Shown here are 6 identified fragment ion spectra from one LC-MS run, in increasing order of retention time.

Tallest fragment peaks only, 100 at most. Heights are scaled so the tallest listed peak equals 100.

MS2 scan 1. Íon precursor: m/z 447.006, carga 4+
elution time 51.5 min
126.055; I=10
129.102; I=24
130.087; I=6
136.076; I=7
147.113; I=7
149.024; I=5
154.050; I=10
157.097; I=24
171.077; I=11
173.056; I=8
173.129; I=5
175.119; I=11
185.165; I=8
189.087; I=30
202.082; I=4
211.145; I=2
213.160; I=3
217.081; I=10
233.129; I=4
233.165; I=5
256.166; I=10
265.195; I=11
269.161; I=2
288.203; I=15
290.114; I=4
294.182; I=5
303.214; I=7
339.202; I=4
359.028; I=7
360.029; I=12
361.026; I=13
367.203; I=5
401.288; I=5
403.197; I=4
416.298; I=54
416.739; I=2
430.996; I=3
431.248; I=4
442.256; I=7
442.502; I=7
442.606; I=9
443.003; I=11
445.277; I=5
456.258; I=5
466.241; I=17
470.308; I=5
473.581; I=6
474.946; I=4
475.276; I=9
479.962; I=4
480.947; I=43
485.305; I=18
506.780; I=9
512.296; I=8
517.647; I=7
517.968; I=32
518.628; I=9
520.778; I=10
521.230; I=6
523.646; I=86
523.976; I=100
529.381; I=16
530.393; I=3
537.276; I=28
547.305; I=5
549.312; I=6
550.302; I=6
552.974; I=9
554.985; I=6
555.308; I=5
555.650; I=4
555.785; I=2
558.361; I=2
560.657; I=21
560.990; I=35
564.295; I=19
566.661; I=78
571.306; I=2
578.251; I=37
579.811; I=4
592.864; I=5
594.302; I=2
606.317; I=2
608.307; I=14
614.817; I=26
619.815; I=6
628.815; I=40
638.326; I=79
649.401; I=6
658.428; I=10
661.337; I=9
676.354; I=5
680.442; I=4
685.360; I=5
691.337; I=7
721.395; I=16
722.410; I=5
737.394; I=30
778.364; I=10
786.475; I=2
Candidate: SEDRLERLQEILRK
Posterior probability: 99%
Elemental formula: C75H133N25O25
Source protein: Zinc finger protein 655 (ZNF655, Q8N720)
Location: 92-105
Protein's organism: Homo sapiens
Annotated peaks: 523.976 -> y12^3+ isotope, 523.646 -> y12^3+, 566.661 -> y13^3+, 416.298 -> y3, 628.815 -> b10^2+, 189.087 -> a2, 129.102 -> y1-H2O, 564.295 -> b9^2+, 485.305 -> y11^3+, 529.381 -> y4, 265.195 -> y4^2+, 658.428 -> y5, 217.081 -> b2, 147.113 -> y1, 442.502 -> parent-H2O^4+, 303.214 -> y2, 619.815 -> b10-H2O^2+, 130.087 -> y1-NH3, 649.401 -> y10^2+, 592.864 -> y9^2+, 676.354 -> b11-H2O^2+, 685.360 -> b11^2+, 555.785 -> b9-NH3^2+

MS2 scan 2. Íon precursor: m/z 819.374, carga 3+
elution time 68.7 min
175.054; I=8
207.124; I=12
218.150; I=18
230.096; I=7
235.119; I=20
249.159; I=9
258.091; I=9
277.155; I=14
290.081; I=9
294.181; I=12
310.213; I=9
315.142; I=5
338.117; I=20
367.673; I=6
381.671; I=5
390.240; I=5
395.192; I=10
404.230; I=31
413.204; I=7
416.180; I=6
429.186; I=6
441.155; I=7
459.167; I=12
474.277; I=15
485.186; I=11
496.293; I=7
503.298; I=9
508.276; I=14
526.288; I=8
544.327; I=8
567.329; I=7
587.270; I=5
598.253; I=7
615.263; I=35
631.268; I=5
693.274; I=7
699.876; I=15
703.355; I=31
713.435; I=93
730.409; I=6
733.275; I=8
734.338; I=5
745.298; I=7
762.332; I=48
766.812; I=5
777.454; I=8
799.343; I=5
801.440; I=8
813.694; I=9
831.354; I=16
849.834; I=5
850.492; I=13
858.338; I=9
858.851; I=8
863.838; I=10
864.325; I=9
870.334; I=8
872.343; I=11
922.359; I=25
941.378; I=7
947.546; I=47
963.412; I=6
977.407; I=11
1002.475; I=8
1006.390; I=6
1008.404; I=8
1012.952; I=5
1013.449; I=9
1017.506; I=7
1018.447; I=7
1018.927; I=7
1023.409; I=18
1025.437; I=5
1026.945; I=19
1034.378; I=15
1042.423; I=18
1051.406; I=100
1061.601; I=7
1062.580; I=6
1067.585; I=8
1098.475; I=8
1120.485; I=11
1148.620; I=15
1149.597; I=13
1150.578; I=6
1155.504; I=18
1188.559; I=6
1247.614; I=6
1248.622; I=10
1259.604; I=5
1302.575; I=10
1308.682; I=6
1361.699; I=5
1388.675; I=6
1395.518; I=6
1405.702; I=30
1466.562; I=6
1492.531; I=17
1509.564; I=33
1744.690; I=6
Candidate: (+43.01)-RDNWFC(+57.02)EPC(+57.02)SNPHPLVWAK
Posterior probability: 99%
Elemental formula: C109H154N32O30S2
Source protein: MYND-type zinc finger-containing chromatin reader ZMYND8 (ZMYND8, Q9ULU4)
Location: 266-284
Protein's organism: Homo sapiens
Annotated peaks: 1051.406 -> b7, 713.435 -> y6, 762.332 -> b5, 947.546 -> y8, 615.263 -> b4, 1509.564 -> b11, 703.355 -> y12^2+, 404.230 -> y3, 1405.702 -> y12, 922.359 -> b6, 235.119 -> PH internal, 1026.945 -> b16^2+, 1155.504 -> b18^2+, 218.150 -> y2, 1023.409 -> a7, 1492.531 -> b11-NH3, 474.277 -> y8^2+, 1034.378 -> b7-NH3, 1148.620 -> y10, 850.492 -> y7, 459.167 -> PC(+57.02)SN internal, 207.124 -> PH-CO internal, 872.343 -> b13^2+, 1120.485 -> y18-NH3^2+, 977.407 -> b15^2+, 503.298 -> y4, 813.694 -> parent-NH3^3+, 258.091 -> PC(+57.02) internal, 310.213 -> PLV internal, 290.081 -> C(+57.02)E internal, 544.327 -> PHPLV internal, 567.329 -> PLVWA internal, 230.096 -> PC(+57.02)-CO internal, 745.298 -> b5-NH3, 693.274 -> PC(+57.02)SNPH internal, 496.293 -> PLVW internal, 1395.518 -> b10, 429.186 -> b3, 1388.675 -> y12-NH3, 730.409 -> PHPLVW internal, 381.671 -> b5^2+, 587.270 -> a4, 315.142 -> b2, 734.338 -> a5

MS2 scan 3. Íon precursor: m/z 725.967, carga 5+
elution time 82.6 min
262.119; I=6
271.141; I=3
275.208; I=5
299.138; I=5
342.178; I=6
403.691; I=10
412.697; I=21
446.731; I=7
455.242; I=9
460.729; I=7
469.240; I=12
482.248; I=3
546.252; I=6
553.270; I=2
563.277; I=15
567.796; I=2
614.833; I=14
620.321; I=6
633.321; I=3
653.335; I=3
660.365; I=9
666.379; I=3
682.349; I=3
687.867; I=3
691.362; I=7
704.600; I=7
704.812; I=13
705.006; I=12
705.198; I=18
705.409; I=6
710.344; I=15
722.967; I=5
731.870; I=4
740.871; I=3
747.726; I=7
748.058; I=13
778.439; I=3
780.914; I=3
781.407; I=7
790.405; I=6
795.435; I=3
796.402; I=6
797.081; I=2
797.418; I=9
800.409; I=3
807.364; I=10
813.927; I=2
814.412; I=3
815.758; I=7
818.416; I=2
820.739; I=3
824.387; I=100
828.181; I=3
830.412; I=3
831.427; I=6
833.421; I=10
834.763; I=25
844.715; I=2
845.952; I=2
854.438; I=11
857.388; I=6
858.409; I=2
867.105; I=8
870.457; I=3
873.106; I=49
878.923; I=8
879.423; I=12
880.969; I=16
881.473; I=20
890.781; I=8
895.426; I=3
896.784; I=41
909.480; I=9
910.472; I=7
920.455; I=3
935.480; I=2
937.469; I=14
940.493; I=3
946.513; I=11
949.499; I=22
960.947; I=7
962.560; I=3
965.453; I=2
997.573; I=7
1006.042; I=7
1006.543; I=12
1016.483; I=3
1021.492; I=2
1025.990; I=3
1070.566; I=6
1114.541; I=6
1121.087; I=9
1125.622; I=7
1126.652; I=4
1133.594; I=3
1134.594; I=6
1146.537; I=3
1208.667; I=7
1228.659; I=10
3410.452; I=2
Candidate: QRFMFNIADGGFTELHSLWQNEERAATVTKK with an M+1 precursor
Posterior probability: 90%
Elemental formula: C161H246N46O48S
Source protein: Chromodomain-helicase-DNA-binding protein 4 (CHD4, Q14839)
Location: 1694-1724
Protein's organism: Homo sapiens
Annotated peaks: 824.387 -> b6, 873.106 -> y23^3+, 896.784 -> y24^3+, 834.763 -> y22^3+, 949.499 -> y16^2+, 412.697 -> b6^2+, 881.473 -> y15^2+ isotope, 880.969 -> y15^2+, 710.344 -> b5, 563.277 -> b4, 937.469 -> b7, 614.833 -> y11-H2O^2+, 748.058 -> y19^3+ isotope, 469.240 -> b7^2+, 1006.543 -> y17^2+ isotope, 807.364 -> b6-NH3, 403.691 -> b6-H2O^2+, 1228.659 -> y11-H2O, 909.480 -> a7, 1121.087 -> y19^2+, 460.729 -> b7-NH3^2+, 815.758 -> y21^3+, 747.726 -> y19^3+, 1006.042 -> y17^2+, 1070.566 -> y18^2+, 546.252 -> b4-NH3, 262.119 -> FN internal, 275.208 -> y2, 682.349 -> a5, 780.914 -> y13^2+, 687.867 -> y12^2+, 940.493 -> y16-H2O^2+, 553.270 -> b9-H2O^2+

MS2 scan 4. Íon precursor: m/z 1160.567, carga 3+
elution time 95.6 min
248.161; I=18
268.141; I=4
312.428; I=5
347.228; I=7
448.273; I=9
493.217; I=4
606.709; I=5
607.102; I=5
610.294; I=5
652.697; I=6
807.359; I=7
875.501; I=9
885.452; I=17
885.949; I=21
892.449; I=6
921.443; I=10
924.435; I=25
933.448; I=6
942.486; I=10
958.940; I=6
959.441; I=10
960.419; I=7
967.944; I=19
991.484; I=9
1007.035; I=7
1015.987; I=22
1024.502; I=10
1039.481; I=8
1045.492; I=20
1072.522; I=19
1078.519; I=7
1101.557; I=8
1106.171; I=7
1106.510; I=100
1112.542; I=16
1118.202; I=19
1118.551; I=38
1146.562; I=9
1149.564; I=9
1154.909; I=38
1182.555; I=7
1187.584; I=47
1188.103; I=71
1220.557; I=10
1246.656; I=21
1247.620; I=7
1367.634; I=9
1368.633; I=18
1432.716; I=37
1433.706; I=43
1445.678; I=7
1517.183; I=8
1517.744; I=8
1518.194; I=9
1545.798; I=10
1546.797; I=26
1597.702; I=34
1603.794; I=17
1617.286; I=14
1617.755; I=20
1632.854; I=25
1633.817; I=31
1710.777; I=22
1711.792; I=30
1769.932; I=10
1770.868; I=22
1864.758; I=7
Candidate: (-17.03)-QRFMFNIADGGFTELHSLWQNEERAATVTK
Posterior probability: 99%
Elemental formula: C155H231N43O47S
Source protein: Chromodomain-helicase-DNA-binding protein 4 (CHD4, Q14839)
Location: 1694-1723
Protein's organism: Homo sapiens
Annotated peaks: 1106.510 -> b9, 1187.584 -> y21^2+, 1154.909 -> parent-NH3^3+, 1432.716 -> y12, 1597.702 -> b14, 1711.792 -> b15 isotope, 924.435 -> b16^2+, 1632.854 -> y14, 1015.987 -> b18-NH3^2+, 1710.777 -> b15, 885.949 -> y15^2+ isotope, 1246.656 -> y11, 967.944 -> b17^2+, 248.161 -> y2, 885.452 -> y15^2+, 1024.502 -> b18^2+, 1545.798 -> y13, 959.441 -> b17-NH3^2+, 1220.557 -> b11, 448.273 -> y4, 1367.634 -> b12, 991.484 -> b8, 875.501 -> y8, 1101.557 -> y10-NH3, 1445.678 -> b24^2+, 347.228 -> y3, 807.359 -> b6, 1078.519 -> a9, 958.940 -> b17-H2O^2+, 268.141 -> b2

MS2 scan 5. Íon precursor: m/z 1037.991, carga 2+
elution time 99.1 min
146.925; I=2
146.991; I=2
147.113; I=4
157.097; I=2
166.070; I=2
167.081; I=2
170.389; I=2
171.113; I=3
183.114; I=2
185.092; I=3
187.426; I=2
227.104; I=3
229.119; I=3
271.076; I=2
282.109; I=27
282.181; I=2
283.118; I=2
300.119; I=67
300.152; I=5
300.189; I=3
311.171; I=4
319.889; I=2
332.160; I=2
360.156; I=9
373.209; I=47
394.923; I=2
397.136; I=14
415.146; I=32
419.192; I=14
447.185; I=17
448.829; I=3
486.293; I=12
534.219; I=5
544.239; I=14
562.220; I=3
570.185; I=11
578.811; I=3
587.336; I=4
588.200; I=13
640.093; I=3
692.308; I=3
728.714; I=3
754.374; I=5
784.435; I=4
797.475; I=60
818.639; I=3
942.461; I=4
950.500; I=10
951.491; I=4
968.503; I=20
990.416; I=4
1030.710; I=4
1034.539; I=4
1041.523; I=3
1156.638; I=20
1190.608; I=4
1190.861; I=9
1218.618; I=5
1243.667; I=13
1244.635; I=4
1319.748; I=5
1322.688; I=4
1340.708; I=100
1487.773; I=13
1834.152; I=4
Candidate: (+42.01)-MDPSDFPSPFDPLTLPEK
Posterior probability: 99%
Elemental formula: C95H139N19O31S
Source protein: Zinc finger MYM-type protein 3 (ZMYM3, Q14202)
Location: 1-18
Protein's organism: Homo sapiens
Annotated peaks: 1340.708 -> y12, 300.119 -> DPS internal, 797.475 -> y7, 373.209 -> y3, 415.146 -> DPSD internal, 282.109 -> DPS-H2O internal, 1156.638 -> y10, 447.185 -> PSDF internal, 544.239 -> PSDFP internal, 588.200 -> b5, 1487.773 -> y13, 1243.667 -> y11, 486.293 -> y4, 570.185 -> b5-H2O, 360.156 -> DFP internal, 942.461 -> y17-H2O^2+, 587.336 -> y5, 147.113 -> y1, 1322.688 -> y12-H2O, 185.092 -> PS internal, 578.811 -> y10^2+, 227.104 -> PE internal, 332.160 -> FPS internal, 157.097 -> PS-CO internal, 271.076 -> b2-H2O, 167.081 -> PS-H2O internal

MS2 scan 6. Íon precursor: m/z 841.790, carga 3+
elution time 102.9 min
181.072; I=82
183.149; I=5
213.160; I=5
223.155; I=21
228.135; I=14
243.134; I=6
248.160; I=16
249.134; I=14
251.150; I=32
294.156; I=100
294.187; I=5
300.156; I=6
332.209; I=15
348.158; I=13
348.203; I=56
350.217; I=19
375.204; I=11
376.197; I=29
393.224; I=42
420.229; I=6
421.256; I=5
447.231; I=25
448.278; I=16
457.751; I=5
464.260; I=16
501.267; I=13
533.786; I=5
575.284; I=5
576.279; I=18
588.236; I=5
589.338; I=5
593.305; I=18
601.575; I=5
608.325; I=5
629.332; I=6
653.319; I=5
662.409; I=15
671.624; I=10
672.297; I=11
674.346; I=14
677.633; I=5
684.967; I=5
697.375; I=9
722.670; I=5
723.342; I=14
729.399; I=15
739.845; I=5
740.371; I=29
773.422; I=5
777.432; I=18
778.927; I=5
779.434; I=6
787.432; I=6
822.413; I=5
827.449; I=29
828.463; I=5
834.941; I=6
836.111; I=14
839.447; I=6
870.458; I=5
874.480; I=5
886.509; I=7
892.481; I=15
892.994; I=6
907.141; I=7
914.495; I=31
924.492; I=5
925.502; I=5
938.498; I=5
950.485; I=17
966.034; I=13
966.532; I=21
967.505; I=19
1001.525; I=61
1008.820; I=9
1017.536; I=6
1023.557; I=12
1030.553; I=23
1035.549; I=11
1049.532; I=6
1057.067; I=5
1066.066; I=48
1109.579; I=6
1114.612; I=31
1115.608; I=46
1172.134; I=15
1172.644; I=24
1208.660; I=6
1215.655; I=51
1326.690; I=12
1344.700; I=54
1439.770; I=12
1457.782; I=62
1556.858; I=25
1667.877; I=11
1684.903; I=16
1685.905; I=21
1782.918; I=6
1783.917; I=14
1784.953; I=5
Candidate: (+43.01)-HLVAEFVQVLETLSHDTLVTTK
Posterior probability: 99%
Elemental formula: C113H183N29O36
Source protein: CCAAT/enhancer-binding protein zeta (CEBPZ, Q03701)
Location: 341-362
Protein's organism: Homo sapiens
Annotated peaks: 294.156 -> b2, 181.072 -> b1, 1457.782 -> y13, 1001.525 -> y9, 1344.700 -> y12, 1215.655 -> y11, 1066.066 -> y19^2+, 1115.608 -> y20^2+, 393.224 -> b3, 914.495 -> y8, 1114.612 -> y10, 740.371 -> b6, 1556.858 -> y14, 1172.644 -> y21^2+ isotope, 1030.553 -> y18^2+, 1685.905 -> y15 isotope, 966.532 -> y17^2+ isotope, 967.505 -> b8, 777.432 -> y7, 593.305 -> b5, 950.485 -> b8-NH3, 1684.903 -> y15, 448.278 -> y4, 248.160 -> y2, 464.260 -> b4, 729.399 -> y13^2+, 662.409 -> y6, 1172.134 -> y21^2+, 892.481 -> y16^2+, 836.111 -> parent-NH3^3+, 228.135 -> VQ internal, 501.267 -> y9^2+, 348.158 -> AEF internal, 966.034 -> y17^2+, 1326.690 -> y12-H2O, 1439.770 -> y13-H2O, 1667.877 -> y15-NH3, 375.204 -> FVQ internal, 1049.532 -> b9-NH3, 300.156 -> VAE internal, 779.434 -> y14^2+ isotope, 839.447 -> b7, 243.134 -> LE internal, 420.229 -> b7^2+, 533.786 -> b9^2+, 1057.067 -> y19-H2O^2+, 778.927 -> y14^2+, 213.160 -> LV internal, 575.284 -> b5-H2O, 457.751 -> y8^2+, 608.325 -> y11^2+

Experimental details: Taxonomy: Homo sapiens. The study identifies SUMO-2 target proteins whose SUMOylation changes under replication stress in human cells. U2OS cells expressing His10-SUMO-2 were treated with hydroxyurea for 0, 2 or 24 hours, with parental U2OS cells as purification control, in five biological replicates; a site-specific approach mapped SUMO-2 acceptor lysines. Experimental condition: strain: U2OS; treatment: untreated; time: 0 h; extract: His10-SUMO-2 conjugate purification (denaturing). Digestion was done with trypsin. Fragmentation was carried out by HCD.